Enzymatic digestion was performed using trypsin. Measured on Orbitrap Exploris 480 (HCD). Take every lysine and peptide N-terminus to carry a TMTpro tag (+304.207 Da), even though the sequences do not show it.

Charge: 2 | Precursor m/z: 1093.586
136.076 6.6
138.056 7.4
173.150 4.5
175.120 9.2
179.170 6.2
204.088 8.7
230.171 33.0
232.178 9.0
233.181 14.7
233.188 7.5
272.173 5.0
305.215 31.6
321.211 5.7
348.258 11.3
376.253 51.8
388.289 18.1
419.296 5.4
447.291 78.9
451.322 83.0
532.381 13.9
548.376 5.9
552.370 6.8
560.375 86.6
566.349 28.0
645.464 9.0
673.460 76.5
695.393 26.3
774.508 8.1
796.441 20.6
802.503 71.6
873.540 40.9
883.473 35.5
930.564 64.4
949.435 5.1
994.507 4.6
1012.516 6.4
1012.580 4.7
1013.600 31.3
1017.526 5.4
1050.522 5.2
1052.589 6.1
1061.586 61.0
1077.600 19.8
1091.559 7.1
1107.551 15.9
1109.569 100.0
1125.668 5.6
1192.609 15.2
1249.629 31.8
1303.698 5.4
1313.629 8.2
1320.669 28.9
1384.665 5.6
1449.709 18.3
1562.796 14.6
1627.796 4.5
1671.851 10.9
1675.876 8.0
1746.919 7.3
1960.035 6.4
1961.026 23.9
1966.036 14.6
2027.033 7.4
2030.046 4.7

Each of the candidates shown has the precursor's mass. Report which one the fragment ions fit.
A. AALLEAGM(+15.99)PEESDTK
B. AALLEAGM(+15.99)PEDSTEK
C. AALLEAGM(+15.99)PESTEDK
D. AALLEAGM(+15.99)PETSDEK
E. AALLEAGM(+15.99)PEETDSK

Result: C, AALLEAGM(+15.99)PESTEDK. Counting the matched b and y ions gives 16 for A, 15 for B, 18 for C, 16 for D and 15 for E.

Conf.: confident, 99%
Matched peaks: 305.215 = intact tag; 348.258 = a1+; 376.253 = b1+; 419.296 = a2+; 447.291 = b2+; 451.322 = y1+; 532.381 = a3+; 560.375 = b3+; 566.349 = y2+; 645.464 = a4+; 673.460 = b4+; 695.393 = y3+; 774.508 = a5+; 796.441 = y4+; 802.503 = b5+; 873.540 = b6+; 883.473 = y5+; 930.564 = b7+; 994.507 = y6-H2O+; 1012.516 = y6+; 1013.600 = b8-CH4SO+; 1061.586 = precursor-CH4SO++; 1077.600 = b8+; 1091.559 = y7-H2O+; 1109.569 = y7+; 1192.609 = y8-CH4SO+; 1249.629 = y9-CH4SO+; 1303.698 = b10+; 1313.629 = y9+; 1320.669 = y10-CH4SO+; 1384.665 = y10+; 1449.709 = y11-CH4SO+; 1562.796 = y12-CH4SO+; 1671.851 = b14-CH4SO+; 1675.876 = y13-CH4SO+; 1746.919 = y14-CH4SO+